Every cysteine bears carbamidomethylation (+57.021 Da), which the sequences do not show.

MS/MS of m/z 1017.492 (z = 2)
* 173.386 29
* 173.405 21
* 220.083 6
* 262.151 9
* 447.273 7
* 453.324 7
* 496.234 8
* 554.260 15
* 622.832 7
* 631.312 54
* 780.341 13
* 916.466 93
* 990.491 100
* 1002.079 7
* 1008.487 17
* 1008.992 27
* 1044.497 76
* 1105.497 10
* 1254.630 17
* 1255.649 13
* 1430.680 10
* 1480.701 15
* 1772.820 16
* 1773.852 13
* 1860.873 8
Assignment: SDLATVADRDPIPEYESR
Confidence in the match: 90%
Elemental formula: C86H136N24O33
Calculated mass: 2032.9702 Da
Explained intensity: 79%
Bonds covered: 7 of 17
Protein's organism: Ferrimicrobium acidiphilum
Observed mass: 2032.969 Da
Peak labels:
y2: 262.151
y4: 554.260
y10(2+): 631.312
y6: 780.341
y16(2+): 916.466
y8: 990.491
p-H2O(2+): 1008.487
p-NH3(2+): 1008.992
b10: 1044.497
y9: 1105.497
b12: 1254.630
y12-NH3: 1430.680
b14: 1480.701
b16: 1772.820

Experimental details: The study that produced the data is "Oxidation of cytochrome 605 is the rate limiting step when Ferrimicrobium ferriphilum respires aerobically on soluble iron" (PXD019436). Organism(s): Ferrimicrobium acidiphilum DSM 19497. Sample details: run type: fraction series; strain: DSM 19497; material: cells; fraction: basic reverse phase fraction 04. The protease here was trypsin. The peptide ions were fragmented by HCD; the mass spectrometer was Orbitrap Fusion.